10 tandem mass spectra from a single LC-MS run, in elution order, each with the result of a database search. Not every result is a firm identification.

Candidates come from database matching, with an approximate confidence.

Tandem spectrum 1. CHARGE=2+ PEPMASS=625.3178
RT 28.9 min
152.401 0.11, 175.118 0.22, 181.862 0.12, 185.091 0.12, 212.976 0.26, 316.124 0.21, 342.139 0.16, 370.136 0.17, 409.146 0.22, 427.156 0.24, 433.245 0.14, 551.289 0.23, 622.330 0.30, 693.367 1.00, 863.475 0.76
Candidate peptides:
- SGGNAGIAAAYAAR - good, 90%
Labelled peaks: y7 = 693.367, y9 = 863.475, y6 = 622.330, b6-NH3 = 427.156, y5 = 551.289, y1 = 175.118, b4 = 316.124, b5-NH3 = 370.136

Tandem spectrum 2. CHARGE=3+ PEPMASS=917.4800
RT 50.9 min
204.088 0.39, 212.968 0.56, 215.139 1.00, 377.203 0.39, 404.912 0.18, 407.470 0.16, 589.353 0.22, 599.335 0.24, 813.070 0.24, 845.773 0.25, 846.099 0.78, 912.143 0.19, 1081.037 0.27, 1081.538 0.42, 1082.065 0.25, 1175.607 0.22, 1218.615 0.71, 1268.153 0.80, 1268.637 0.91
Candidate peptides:
- TIVSSVNKRPDFQTTGQWDVITEK as its M+1 isotope - good, 90%
Labelled peaks: b2 = 215.139, y22^2 = 1268.153, y21^2 = 1218.615, b19^2 isotope = 1081.538, y3 = 377.203, b19^2 = 1081.037, y22^3 = 845.773, b11^2 = 599.335, y5 = 589.353

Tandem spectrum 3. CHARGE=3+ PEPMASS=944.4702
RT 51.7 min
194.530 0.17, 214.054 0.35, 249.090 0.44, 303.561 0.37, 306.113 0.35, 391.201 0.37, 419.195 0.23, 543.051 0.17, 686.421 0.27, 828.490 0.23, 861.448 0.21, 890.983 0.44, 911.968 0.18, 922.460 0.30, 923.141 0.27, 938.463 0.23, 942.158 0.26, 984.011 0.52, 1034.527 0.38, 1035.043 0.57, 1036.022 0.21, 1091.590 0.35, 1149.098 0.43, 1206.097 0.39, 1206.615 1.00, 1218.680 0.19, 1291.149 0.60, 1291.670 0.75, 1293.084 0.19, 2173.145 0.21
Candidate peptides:
- TM[Oxidation]GIDDLTGEPLVQREDDRPETVVK as its M+2 isotope - good, 90%
Labelled peaks: y23^2 = 1291.149, y17^2 = 984.011, y15^2 = 890.983, b2 = 249.090, y21^2 = 1206.097, y18^2 = 1034.527, a4 = 391.201, b3 = 306.113, y7 = 828.490, b4 = 419.195

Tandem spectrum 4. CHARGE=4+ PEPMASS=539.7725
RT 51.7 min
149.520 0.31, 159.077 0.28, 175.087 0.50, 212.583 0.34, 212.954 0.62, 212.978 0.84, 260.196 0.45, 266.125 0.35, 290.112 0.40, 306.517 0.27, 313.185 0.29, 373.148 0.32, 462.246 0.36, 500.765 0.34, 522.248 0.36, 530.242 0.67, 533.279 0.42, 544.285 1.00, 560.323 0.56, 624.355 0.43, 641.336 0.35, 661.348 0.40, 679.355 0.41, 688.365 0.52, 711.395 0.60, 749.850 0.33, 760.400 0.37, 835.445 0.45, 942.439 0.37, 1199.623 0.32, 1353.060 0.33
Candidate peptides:
- GAHLTAQEM[Oxidation]LSAFASHIQAR as its M+1 isotope - good, 90%
Labelled peaks: y10^2 = 544.285, y6 = 711.395, y5 = 624.355, b6-H2O = 533.279, b7 = 679.355, b7-H2O = 661.348, b5-H2O = 462.246, b3 = 266.125, y9^2 = 500.765, int IQA = 313.185

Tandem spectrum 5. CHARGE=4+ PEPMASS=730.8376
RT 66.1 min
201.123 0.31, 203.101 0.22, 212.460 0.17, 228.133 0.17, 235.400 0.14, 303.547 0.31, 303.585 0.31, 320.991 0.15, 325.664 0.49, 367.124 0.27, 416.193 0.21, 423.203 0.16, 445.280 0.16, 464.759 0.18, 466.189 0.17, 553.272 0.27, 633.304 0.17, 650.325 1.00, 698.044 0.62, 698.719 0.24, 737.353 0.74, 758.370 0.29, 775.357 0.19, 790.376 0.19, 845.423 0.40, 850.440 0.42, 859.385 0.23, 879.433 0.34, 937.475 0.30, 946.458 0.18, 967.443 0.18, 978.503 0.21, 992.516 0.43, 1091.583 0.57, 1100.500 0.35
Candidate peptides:
- TTSGYAGGLTSSYGTPGFN[Deamidated]YSLSPGSFSR - speculative, 30%
- TTSGYAGGLTSSYGTPGFNYSLSPGSFSR as its M+1 isotope - speculative, 30%
Labelled peaks, assuming the first: y6 = 650.325, y7 = 737.353, y6^2 = 325.664, y8 = 850.440, y9 = 937.475, y5 = 553.272, b2 = 203.101, b9-H2O = 790.376, y6-NH3 = 633.304, int GGL = 228.133

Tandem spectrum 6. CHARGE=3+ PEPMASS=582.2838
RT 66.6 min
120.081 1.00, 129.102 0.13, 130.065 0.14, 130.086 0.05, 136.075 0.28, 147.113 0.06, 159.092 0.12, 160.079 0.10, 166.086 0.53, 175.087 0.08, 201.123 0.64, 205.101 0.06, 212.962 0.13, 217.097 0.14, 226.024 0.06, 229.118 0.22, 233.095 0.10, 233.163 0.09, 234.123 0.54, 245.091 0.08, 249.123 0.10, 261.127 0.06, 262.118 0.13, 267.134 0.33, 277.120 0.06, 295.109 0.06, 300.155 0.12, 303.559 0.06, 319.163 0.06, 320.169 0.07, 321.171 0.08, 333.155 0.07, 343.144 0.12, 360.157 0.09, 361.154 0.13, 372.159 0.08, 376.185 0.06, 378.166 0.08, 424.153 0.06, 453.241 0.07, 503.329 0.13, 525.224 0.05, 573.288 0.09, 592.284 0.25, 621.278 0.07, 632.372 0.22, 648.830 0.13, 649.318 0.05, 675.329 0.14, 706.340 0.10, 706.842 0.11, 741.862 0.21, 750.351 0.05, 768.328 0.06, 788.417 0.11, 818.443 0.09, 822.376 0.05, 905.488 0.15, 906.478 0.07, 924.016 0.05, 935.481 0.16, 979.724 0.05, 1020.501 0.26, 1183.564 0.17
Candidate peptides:
- NFADIYDSWESIRK as its M+1 isotope - firm, 99%
Labelled peaks: Imm-F = 120.081, int SI = 201.123, a2 = 234.123, Imm-Y = 136.075, y8 = 1020.501, y9^2 = 592.284, y5 = 632.372, int DI = 229.118, y12^2 = 741.862, y9 = 1183.564, y7 = 905.488, y1-H2O = 129.102, b2 = 262.118, y4 = 503.329, y10^2 = 648.830, Imm-W = 159.092, int ADI = 300.155, y11^2 isotope = 706.842, y11^2 = 706.340, y6 = 818.443, b2-NH3 = 245.091, y7^2 = 453.241, b3 = 333.155, y1 = 147.113, y1-NH3 = 130.086

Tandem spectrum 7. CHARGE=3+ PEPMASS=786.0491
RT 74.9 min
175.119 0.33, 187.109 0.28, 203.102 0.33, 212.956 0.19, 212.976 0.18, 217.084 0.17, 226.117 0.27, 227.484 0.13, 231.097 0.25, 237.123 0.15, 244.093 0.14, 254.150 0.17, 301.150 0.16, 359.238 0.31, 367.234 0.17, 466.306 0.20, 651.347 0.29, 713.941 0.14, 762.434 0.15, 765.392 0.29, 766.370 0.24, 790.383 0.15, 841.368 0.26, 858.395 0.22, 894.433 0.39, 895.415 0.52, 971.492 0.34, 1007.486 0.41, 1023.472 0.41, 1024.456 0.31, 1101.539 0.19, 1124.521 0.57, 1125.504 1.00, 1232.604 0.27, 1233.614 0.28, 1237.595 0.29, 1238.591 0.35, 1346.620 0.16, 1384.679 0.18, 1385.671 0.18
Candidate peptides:
- SVNESLNNLFITEEDYQ[Deamidated]ALR - good, 95%
Labelled peaks: y9 = 1125.504, y7 = 895.415, y10 = 1238.591, y1 = 175.119, int TE-CO = 203.102, y8 = 1024.456, y3 = 359.238, y5 = 651.347, b2 = 187.109, b8-NH3 = 841.368, int TE = 231.097, y6 = 766.370, b8 = 858.395, y11 = 1385.671, int ES = 217.084, b3 = 301.150, int NE = 244.093

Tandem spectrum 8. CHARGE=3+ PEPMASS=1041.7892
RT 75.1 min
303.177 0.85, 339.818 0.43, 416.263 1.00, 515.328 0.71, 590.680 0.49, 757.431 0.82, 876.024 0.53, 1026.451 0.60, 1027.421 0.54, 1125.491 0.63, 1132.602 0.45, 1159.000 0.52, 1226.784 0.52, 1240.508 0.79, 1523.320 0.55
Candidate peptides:
- HQFSYDTFVDYDVDEEDM[Oxidation]INQVLQR as its M+1 isotope - tentative, 50%
- HQ[Deamidated]FSYDTFVDYDVDEEDM[Oxidation]INQVLQR - speculative, 35%
Labelled peaks, assuming the first: y3 = 416.263, y2 = 303.177, y6 = 757.431, b10 = 1240.508, y4 = 515.328, b9 = 1125.491, b8 = 1026.451

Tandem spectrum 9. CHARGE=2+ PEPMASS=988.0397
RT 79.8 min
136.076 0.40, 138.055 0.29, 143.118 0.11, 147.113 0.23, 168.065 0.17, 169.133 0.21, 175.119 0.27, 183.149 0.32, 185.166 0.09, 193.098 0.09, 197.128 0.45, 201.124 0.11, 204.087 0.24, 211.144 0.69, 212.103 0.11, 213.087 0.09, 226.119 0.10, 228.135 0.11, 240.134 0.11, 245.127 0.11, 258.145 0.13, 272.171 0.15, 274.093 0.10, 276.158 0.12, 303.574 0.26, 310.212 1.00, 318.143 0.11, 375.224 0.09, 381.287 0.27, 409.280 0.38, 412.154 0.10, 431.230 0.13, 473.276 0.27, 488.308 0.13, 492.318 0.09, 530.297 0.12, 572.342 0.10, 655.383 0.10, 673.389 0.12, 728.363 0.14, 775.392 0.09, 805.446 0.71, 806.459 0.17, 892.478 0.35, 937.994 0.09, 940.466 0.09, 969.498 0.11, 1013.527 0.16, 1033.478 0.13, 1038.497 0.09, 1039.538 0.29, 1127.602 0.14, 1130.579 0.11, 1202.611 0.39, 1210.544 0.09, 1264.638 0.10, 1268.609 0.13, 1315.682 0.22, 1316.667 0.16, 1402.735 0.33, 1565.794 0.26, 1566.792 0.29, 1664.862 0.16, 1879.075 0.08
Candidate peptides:
- VPLVYSLYFSPGYLVEK as its M+1 isotope - firm, 99%
Labelled peaks: b3 = 310.212, y7 = 805.446, int PL = 211.144, b2 = 197.128, Imm-Y = 136.076, y10 = 1202.611, b4 = 409.280, y8 = 892.478, y12 = 1402.735, int PL-CO = 183.149, y9 = 1039.538, y13 isotope = 1566.792, int PLVY = 473.276, a4 = 381.287, y13 = 1565.794, y1 = 147.113, y11 = 1315.682, a2 = 169.133, y14 = 1664.862, y2-H2O = 258.145, int PGYL = 431.230, y4 = 488.308, int PGYLV = 530.297, y2 = 276.158, int PLVYSL = 673.389, int SL = 201.124, int PGY = 318.143, b5 = 572.342, y3 = 375.224, y16^2 = 937.994

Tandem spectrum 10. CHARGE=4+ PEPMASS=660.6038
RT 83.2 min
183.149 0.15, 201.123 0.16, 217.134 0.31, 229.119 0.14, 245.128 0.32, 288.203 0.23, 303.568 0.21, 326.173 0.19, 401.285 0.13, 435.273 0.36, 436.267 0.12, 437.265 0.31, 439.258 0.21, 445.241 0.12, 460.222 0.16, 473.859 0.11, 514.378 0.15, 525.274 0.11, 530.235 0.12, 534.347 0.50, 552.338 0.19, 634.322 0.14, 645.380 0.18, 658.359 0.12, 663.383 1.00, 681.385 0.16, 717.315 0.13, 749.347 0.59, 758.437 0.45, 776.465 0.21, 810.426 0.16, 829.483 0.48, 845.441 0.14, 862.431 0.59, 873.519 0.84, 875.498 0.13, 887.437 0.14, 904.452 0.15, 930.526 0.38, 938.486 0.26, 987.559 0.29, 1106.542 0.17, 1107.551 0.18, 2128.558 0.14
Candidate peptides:
- KNYVEDIPFLSPTFNPLEVFIR as its M+1 isotope - firm, 99%
Labelled peaks: y5 = 663.383, y7 = 873.519, b6 = 749.347, b7 = 862.431, y4 = 534.347, y3 = 435.273, int PF = 245.128, int PF-CO = 217.134, y7^2 = 437.265, y8 = 987.559, y2 = 288.203, int PLEV = 439.258, y6 = 776.465, int DIP = 326.173, y5-H2O = 645.380, b9 isotope = 1107.551, b9 = 1106.542, int PTFN = 460.222, int LS = 201.123, b5 = 634.322, int VE = 229.119, y11-NH3^2 = 658.359

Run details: The sample under study is from Bos taurus. Proteins were digested with trypsin. Data were collected on Q Exactive HF.